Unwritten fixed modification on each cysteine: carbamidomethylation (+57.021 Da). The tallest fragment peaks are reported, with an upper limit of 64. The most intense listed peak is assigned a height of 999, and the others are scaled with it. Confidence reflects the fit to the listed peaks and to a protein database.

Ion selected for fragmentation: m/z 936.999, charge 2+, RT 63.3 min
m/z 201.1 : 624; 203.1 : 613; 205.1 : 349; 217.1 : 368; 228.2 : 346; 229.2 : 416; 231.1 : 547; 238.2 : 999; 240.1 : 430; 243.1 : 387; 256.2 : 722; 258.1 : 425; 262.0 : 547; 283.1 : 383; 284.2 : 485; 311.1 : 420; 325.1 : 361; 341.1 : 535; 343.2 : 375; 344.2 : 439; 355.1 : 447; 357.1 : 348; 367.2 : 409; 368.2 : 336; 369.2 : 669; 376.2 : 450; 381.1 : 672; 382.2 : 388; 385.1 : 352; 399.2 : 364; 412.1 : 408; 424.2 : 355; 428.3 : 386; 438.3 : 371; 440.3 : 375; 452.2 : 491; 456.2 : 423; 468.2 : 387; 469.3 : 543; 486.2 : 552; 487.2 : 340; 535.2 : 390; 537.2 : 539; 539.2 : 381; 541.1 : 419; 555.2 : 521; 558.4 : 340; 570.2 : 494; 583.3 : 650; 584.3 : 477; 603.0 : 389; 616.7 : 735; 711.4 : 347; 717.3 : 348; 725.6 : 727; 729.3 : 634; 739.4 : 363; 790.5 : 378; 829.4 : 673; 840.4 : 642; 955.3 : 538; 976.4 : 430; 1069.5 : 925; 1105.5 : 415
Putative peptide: GLLANLWEFPNLETQK
Conf.: good, 90%
Calculated mass: 1871.9781 Da | Share of listed intensity explained: 14% | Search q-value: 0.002 | Source protein: Adenine DNA glycosylase (mutY, O31584)
Assignments: 376.2: y3, 829.4: y7, 976.4: y8, 1105.5: y9, 284.2: b3, 355.1: b4, 469.3: b5, 256.2: a3

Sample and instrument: The sample was sourced from Bacillus subtilis subsp. subtilis NCIB 3610 = ATCC 6051 = DSM 10. The digestion used trypsin. Fragmentation used: HCD. MS2 resolution: low (0.5 m/z tolerance).